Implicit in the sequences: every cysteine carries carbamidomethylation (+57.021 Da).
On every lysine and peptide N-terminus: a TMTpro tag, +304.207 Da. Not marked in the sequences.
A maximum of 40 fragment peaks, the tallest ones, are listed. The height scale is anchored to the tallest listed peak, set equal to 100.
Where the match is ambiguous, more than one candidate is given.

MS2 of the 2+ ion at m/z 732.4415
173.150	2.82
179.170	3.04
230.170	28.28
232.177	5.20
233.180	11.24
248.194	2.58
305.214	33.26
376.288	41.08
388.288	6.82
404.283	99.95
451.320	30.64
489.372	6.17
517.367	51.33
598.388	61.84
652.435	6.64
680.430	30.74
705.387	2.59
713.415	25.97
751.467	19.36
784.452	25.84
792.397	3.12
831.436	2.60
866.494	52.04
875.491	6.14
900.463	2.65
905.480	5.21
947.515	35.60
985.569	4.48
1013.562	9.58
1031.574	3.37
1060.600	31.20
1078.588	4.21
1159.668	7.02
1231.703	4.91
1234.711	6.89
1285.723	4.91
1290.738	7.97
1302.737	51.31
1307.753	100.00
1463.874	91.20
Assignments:
404.283,b1
1463.874,precursor
598.388,y2
866.494,b5
517.367,b2
376.288,a1
947.515,y5
305.214,tag ion
1060.600,y6
680.430,b3
451.320,y1
713.415,y3
784.452,y4
751.467,b4
1013.562,b6
652.435,a3
489.372,a2
985.569,a6
Best match: VIYADFK
Reliability: 0.99
Other candidates: -
Modified residues: only the fixed ones
Error: +0.2 ppm
Bonds covered: 6 of 6
Source protein: Myosin heavy chain, cardiac muscle isoform isoform X3 (LOC103050634, A0A9F2QWV4)
Measured neutral mass: 1462.868 Da
Order not fixed by the main ion series: none

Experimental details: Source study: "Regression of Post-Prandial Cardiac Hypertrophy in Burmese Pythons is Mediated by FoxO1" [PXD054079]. Sample species: Python bivittatus. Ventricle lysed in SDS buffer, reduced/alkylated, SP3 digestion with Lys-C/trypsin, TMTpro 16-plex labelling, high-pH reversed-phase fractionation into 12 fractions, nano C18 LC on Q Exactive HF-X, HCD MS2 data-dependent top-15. The digesting enzyme was trypsin. MS used: Q Exactive HF-X. Fragment m/z values are singly charged equivalents where a charge could be assigned, and as recorded otherwise.